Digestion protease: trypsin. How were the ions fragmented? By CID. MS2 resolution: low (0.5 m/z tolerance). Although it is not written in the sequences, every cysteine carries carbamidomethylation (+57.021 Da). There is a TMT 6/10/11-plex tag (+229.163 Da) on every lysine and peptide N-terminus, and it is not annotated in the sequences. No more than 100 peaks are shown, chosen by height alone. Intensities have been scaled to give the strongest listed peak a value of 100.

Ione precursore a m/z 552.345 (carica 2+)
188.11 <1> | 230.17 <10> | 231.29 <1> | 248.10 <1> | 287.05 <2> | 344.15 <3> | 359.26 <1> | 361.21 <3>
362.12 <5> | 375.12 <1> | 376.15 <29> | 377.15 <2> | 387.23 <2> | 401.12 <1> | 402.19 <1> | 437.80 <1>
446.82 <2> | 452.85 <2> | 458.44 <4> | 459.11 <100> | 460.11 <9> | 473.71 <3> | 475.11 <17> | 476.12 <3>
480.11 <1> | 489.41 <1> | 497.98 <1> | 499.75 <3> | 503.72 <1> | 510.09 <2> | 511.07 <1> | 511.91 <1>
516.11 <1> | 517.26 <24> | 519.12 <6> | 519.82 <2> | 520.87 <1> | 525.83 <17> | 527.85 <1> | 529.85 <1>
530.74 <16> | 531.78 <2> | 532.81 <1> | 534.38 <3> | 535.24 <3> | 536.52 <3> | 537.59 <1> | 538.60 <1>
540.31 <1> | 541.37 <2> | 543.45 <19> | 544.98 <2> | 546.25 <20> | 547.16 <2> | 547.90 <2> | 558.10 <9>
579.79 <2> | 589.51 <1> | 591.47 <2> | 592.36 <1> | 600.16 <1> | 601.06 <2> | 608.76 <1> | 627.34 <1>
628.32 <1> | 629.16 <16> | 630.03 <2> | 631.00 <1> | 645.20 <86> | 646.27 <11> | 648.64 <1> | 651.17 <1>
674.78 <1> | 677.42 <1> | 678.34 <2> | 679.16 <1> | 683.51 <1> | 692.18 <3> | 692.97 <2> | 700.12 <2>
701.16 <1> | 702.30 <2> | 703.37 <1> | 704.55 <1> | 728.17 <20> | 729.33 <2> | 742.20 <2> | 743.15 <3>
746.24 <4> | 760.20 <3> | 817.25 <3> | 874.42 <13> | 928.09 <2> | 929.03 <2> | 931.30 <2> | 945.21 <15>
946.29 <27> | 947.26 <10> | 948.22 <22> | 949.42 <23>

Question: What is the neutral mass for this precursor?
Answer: 1102.675 Da = 2 × (m/z − 1.00728).

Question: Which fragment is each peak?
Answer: 287.05 b1, 344.15 b2, 376.15 y1, 377.15 y1 isotope, 459.11 b3, 460.11 b3 isotope, 475.11 y2, 476.12 y2 isotope, 543.45 p-H2O^2+, 546.25 y3, 547.16 y3 isotope, 558.10 b4, 629.16 b5, 630.03 b5 isotope, 645.20 y4, 646.27 y4 isotope, 728.17 b6, 729.33 b6 isotope, 742.20 y5-H2O, 817.25 y6

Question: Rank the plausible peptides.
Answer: GGDVAVK
Certainty: confident, 99%
Could also be: -